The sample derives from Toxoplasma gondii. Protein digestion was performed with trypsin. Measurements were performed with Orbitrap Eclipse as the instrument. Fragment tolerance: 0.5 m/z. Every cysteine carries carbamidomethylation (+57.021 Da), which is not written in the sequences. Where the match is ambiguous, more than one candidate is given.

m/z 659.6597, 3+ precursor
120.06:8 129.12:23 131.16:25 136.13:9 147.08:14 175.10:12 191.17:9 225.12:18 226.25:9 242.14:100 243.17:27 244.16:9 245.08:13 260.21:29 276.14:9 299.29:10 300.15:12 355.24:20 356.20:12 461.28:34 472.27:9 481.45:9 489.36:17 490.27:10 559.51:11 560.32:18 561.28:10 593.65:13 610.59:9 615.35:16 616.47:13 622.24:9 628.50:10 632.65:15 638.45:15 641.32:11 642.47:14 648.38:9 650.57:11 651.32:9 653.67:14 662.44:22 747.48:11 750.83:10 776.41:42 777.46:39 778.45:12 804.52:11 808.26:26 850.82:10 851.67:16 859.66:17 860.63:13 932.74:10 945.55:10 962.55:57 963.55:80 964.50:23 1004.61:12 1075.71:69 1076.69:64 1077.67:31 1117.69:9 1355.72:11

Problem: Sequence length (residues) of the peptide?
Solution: It has 17 residues.

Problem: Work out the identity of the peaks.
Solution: 147.08 [y(1) +K], 260.21 [y(2) +L], 1004.61 [y(8)], 1117.69 [y(9) +L], 559.51 [y(9)(2+)], 808.26 [y(14)(2+)], 851.67 [y(15)(2+) +S], 276.14 [b(2) +M(ox)K], 747.48 [b(7)], 859.66 [b(15)(2+)], 129.12 [y(1)-18], 242.14 [y(2)-18], 120.06 [a(1)], 653.67 [p-18(3+)], 136.13 [Imm-Y]

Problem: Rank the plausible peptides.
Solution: M(ox)KSPDATLLEEHYADLK (confidence 0.99)

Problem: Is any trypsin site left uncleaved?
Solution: Missed cleavage count: 1; located after K2.

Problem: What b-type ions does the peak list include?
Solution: b2, b7 and b15.